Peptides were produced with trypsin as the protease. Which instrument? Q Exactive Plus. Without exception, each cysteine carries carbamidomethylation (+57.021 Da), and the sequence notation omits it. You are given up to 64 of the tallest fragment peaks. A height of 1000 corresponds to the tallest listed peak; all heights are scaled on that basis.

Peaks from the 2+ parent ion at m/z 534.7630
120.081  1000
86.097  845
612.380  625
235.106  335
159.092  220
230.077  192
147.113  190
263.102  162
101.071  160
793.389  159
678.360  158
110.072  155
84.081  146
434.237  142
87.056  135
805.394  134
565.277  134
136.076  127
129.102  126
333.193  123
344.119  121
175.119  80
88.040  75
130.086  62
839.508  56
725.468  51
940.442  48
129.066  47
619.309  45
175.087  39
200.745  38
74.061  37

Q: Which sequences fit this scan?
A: GAFDIMTWK
Certainty: almost certain, 99%

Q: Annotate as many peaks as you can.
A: 74.061 immonium T | 84.081 immonium K-NH3 | 86.097 immonium L/I | 88.040 immonium D | 101.071 a2+ | 120.081 immonium F | 129.066 b2+ | 129.102 y1-H2O+ | 130.086 y1-NH3+ | 147.113 y1+ | 159.092 immonium W | 235.106 int FD-CO | 263.102 int FD | 333.193 y2+ | 434.237 y3+ | 565.277 y4+ | 678.360 y5+ | 793.389 y6+ | 940.442 y7+

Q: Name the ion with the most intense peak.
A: Identity of m/z 120.081: immonium F - the immonium ion of phenylalanine.

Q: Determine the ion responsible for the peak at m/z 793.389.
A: At m/z 793.389: y6+, corresponding to the last 6 residues (DIMTWK), charge 1+.

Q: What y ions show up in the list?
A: y1, y2, y3, y4, y5, y6 and y7.